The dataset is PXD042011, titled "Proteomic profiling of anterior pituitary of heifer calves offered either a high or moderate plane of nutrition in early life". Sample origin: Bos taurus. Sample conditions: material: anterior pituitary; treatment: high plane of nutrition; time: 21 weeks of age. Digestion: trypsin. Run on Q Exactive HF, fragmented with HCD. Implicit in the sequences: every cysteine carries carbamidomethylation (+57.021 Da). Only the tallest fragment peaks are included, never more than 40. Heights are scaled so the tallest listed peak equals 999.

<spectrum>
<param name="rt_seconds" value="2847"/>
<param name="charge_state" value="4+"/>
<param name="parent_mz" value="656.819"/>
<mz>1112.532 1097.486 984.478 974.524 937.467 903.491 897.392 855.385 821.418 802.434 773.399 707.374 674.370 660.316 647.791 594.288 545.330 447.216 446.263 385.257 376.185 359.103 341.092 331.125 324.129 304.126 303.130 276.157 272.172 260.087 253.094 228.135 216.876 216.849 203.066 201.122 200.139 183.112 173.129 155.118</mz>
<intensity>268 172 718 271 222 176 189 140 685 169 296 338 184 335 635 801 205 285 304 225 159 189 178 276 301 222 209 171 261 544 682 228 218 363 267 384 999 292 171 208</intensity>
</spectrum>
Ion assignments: 276.157 y2 | 446.263 y4 | 545.330 y5 | 674.370 y6 | 802.434 y7 | 228.135 b2 | 855.385 b16 2+ | 200.139 a2
Best candidate: NLEEGHSSAVAAHYNELQEVGLEK - 90%
PTMs: none
Molecular formula: C112H174N32O41
Monoisotopic mass: 2623.2514 Da
Intensity explained: 19%
Source protein: mRNA cap guanine-N(7) methyltransferase (RNMT, A6H761)
Position in protein: 140-163
Taxon: Bos taurus